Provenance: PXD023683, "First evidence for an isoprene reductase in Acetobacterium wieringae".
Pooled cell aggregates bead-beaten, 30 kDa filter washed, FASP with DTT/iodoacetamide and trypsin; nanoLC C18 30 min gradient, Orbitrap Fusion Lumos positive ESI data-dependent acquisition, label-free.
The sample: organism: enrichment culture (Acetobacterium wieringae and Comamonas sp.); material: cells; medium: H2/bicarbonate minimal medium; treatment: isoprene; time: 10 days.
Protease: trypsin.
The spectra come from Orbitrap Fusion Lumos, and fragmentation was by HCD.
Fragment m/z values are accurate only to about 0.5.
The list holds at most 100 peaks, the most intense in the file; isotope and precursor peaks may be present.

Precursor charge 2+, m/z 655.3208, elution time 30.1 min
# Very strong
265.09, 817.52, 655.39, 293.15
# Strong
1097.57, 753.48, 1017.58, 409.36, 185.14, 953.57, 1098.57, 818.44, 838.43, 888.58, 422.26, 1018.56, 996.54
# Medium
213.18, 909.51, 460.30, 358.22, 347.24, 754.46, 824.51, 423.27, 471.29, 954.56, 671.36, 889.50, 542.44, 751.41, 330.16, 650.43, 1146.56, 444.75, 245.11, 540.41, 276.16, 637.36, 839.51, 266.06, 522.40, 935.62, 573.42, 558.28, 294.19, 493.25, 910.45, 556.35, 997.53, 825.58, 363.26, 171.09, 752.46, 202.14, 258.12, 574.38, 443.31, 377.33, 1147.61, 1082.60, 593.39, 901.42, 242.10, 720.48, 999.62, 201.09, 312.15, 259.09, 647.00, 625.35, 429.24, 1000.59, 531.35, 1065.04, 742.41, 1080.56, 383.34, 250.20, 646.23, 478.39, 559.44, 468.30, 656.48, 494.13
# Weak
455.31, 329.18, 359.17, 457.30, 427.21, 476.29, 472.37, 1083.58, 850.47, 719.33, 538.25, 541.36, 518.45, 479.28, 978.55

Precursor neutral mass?
Subtract 1.00728 from the m/z and multiply the result by 2: 1308.627 Da.

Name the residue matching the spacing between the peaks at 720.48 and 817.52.
The peaks are 97.04 apart, matching proline (P) with residue mass 97.05.

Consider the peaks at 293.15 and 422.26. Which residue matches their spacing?
For a gap of 129.11, the match is glutamate (E), with residue mass 129.04.

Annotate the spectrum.
276.16	y2
347.24	y3
460.30	y4
573.42	y5
720.48	y6
817.52	y7
409.36	y7^2+
888.58	y8
444.75	y8^2+
1017.58	y9
1146.56	y10
293.15	b2
422.26	b3
493.25	b4
850.47	b7
329.18	y3-18
443.31	y4-17
556.35	y5-17
999.62	y9-18
719.33	b6-18
265.09	a2
818.44	y7 13C
889.50	y8 13C
1018.56	y9 13C
1147.61	y10 13C

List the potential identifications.
YEEAPM[Oxidation]IIAEK
Est. probability: 0.99

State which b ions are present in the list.
b2, b3, b4 and b7.

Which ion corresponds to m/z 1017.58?
At m/z 1017.58: y9, corresponding to the last 9 residues (EAPMIIAEK), charge 1+.

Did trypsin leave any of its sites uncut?
Missed sites: 0.